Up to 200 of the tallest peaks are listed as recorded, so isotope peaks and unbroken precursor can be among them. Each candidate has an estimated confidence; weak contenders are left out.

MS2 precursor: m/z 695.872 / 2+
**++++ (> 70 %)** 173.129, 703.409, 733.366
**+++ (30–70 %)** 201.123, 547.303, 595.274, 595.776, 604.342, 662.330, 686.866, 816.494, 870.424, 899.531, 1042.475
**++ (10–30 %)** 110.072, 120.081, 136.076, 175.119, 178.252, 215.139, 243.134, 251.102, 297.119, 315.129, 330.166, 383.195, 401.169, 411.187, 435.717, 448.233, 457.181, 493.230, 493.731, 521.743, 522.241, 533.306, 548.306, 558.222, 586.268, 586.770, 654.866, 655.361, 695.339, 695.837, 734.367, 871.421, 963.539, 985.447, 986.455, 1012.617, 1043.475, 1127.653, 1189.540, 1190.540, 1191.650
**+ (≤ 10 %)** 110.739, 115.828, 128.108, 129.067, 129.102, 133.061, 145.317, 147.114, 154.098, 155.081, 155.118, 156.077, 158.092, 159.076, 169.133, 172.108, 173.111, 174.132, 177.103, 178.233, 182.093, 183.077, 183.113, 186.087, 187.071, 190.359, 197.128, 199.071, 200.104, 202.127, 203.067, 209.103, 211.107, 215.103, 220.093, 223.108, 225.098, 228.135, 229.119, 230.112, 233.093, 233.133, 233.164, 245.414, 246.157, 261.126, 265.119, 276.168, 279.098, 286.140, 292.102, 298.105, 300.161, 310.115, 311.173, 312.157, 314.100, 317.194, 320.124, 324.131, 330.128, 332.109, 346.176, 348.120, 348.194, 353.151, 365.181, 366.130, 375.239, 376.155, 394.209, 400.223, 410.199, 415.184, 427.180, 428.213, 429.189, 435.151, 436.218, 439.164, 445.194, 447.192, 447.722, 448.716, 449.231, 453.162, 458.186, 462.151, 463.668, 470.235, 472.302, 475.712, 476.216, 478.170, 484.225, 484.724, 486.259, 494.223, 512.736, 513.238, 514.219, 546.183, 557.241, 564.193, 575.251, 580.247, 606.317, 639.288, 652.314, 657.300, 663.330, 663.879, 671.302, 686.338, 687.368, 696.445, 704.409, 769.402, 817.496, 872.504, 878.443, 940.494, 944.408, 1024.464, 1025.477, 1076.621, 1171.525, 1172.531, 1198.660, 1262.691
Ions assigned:
703.409 y7+
816.494 y8+
604.342 y6+
686.866 p-H2O++
899.531 y9-CH4SO+
411.187 b4-NH3+
533.306 y5+
175.119 y1+
558.222 b5-NH3+
963.539 y9+
1012.617 y10-CH4SO+
1191.650 y11+
315.129 b3+
297.119 b3-H2O+
172.108 a2+
200.104 b2+
557.241 b5-H2O+
1076.621 y10+
183.077 b2-NH3+
687.368 p-H2O++ 13C
376.155 internal DLM(ox)
298.105 b3-NH3+
671.302 b6-NH3+
182.093 b2-H2O+
575.251 b5+
817.496 y8+ 13C
410.199 b4-H2O+
704.409 y7+ 13C
158.092 y1-NH3+
447.192 internal ADLM(ox)
428.213 b4+
276.168 y2+
1262.691 y12+
400.223 a4+
663.879 p-CH4SO++
769.402 b7-H2O+
228.135 internal VAG
375.239 y3+
230.112 internal AGT
Shortlist: {"QADLM(ox)IVAGTVTR": "very strong"}
Chemical formula: C58H103N17O20S
Calculated monoisotopic mass: 1389.7286 Da
Intensity explained: 28%
Bond coverage: 11 of 12
Protein: NADH-quinone oxidoreductase subunit B (nuoB, Q2RJU6)
Neutral mass: 1389.729 Da
Residues the ladder does not order: G9-T10

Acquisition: The biological source of the sample is Moorella thermoacetica ATCC 39073. Experimental condition: strain: ATCC 39073. The peptides come from proteins digested with trypsin. Recorded with HCD fragmentation (instrument: Orbitrap Fusion Lumos).